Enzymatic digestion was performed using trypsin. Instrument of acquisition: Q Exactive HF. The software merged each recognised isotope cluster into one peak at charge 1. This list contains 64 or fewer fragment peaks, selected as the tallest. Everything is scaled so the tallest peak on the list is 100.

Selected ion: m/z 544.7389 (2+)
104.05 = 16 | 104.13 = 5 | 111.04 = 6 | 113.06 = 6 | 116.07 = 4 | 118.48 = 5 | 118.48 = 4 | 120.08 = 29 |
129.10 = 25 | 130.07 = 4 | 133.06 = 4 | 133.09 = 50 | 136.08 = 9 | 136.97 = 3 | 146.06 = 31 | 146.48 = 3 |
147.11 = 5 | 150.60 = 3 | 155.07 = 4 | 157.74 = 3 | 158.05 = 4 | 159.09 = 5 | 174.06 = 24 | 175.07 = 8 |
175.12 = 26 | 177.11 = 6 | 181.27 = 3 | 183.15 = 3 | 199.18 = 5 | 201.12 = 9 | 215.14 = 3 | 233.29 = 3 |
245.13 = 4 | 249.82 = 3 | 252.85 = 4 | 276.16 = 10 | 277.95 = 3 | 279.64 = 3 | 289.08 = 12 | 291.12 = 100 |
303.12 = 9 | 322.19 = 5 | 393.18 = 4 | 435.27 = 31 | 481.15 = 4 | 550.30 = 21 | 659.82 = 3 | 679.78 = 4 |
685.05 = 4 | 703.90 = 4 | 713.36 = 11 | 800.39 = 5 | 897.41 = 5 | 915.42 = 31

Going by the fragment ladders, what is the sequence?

Given a precursor m/z of 544.7389 and a charge of 2+, the neutral mass equals 1087.463 Da.

y fragments, read from the C-terminus, starting with one water and one proton (19.018):
y1 175.12: +156.10 = R
y2 322.19: +147.07 = F
y3 435.27: +113.08 = L/I
y4 550.30: +115.03 = D
y5 713.36: +163.06 = Y
y6 800.39: +87.03 = S
y7 915.42: +115.03 = D
What is left from the last y ion to MH+: 173.05 = M with the terminal +42.01

b series, read from the N-terminus, starting from a proton (1.007):
b1 174.06: +173.05 = M with the terminal +42.01
b2 289.08: +115.02 = D

The sequence assigned to this spectrum is [+42.0106]-MDSYDLFR, and its computed mass is 1087.464 Da. The steps do not tell L from I, so the letters chosen there are not shown by the ladders.

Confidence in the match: very strong
Peak assignments: 104.05 (imm M) | 120.08 (imm F) | 136.08 (imm Y) | 146.06 (a1) | 174.06 (b1) | 175.12 (y1) | 289.08 (b2) | 322.19 (y2) | 435.27 (y3) | 481.15 (DSYD internal) | 550.30 (y4) | 713.36 (y5) | 800.39 (y6) | 897.41 (y7-H2O) | 915.42 (y7)